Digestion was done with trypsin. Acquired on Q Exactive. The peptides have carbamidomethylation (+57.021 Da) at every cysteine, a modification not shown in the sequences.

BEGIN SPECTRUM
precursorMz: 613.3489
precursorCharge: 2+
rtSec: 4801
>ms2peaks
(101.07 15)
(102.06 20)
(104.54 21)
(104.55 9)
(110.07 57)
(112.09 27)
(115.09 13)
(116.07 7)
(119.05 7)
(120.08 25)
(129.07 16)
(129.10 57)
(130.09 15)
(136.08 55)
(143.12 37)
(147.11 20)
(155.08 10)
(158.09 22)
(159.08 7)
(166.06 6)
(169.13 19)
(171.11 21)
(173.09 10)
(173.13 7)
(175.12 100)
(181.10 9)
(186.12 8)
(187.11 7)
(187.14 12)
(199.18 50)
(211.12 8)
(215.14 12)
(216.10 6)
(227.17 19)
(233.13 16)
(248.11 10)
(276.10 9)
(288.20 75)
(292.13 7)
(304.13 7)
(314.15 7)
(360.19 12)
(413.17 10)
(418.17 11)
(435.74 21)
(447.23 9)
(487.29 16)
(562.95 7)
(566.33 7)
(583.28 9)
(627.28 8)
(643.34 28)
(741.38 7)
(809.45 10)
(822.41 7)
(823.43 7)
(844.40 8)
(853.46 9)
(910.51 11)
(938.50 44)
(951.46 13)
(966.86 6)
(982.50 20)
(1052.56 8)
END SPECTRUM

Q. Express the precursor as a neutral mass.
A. The neutral mass is 1224.683 Da, from (m/z − 1.00728) × 2.

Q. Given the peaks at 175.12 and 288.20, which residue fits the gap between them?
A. Difference 113.08, in line with leucine or isoleucine (L/I) (residue mass 113.08).

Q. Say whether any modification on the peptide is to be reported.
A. None to report.

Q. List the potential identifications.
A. LIEARPEELR
Certainty: 99%

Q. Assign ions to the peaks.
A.
175.12: y1
288.20: y2
643.34: y5
435.74: y7++
227.17: b2
809.45: b7
938.50: b8
158.09: y1-NH3
853.46: y7-NH3
982.50: y8-NH3
566.33: b5-NH3
199.18: a2
102.06: Imm-E
112.09: Imm-R-NH3